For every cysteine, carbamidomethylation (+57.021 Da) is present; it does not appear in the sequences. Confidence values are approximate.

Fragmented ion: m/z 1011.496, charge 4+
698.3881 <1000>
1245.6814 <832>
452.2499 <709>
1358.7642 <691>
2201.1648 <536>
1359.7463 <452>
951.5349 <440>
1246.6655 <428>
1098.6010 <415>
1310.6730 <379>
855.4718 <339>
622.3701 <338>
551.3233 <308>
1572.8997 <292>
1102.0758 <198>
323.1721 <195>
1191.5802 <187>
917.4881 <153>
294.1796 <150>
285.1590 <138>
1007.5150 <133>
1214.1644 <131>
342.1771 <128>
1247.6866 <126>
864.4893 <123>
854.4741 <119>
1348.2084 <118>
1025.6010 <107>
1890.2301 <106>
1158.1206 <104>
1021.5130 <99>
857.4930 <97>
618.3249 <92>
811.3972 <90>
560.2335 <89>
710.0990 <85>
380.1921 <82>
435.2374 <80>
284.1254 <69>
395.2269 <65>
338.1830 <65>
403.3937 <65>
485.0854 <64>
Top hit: GVQGMGTNEDDFVEHLISTSTHDTILFFSNKGKVYR (90%)
Mods: none | Molecular formula: C178H272N48O58S | Calculated mass: 4041.9531 Da | Intensity explained: 44%
Interpreted peaks: b3 (285.1590) | y2 (338.1830) | b4 (342.1771) | int EHL (380.1921) | y5 (622.3701) | y22(3+) (855.4718) | y7 (864.4893) | y8 (951.5349) | y9 (1098.6010) | y21(2+) (1214.1644) | y10 (1245.6814) | y11 (1358.7642) | y13 (1572.8997) | y19 (2201.1648)

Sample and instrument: The proteins had been digested by trypsin.